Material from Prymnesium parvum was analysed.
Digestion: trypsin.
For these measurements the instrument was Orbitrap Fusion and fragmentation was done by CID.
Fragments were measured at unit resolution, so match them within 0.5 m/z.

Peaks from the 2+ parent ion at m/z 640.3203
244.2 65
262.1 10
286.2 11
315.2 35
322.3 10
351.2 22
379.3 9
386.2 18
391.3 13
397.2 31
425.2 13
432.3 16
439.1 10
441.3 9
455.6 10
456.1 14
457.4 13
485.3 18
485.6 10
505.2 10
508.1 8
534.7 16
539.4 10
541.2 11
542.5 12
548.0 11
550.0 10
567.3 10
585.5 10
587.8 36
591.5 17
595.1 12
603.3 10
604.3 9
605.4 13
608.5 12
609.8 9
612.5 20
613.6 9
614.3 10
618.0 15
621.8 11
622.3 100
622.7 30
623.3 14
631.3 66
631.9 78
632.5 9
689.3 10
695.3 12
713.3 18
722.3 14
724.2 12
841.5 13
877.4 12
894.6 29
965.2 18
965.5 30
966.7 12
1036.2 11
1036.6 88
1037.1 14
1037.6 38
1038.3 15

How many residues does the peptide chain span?
12 residues long.

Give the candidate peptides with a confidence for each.
1. (-17.03)-QAQQQQQAAAPK [99%]

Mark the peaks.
[(244.2, "y2"), (315.2, "y3"), (386.2, "y4"), (439.1, "b4"), (485.3, "y9++"), (567.3, "b5"), (631.3, "p-H2O++"), (695.3, "b6"), (713.3, "y7"), (841.5, "y8"), (877.4, "b8-NH3"), (894.6, "b8"), (965.5, "b9"), (966.7, "b9 iso1"), (1036.6, "b10")]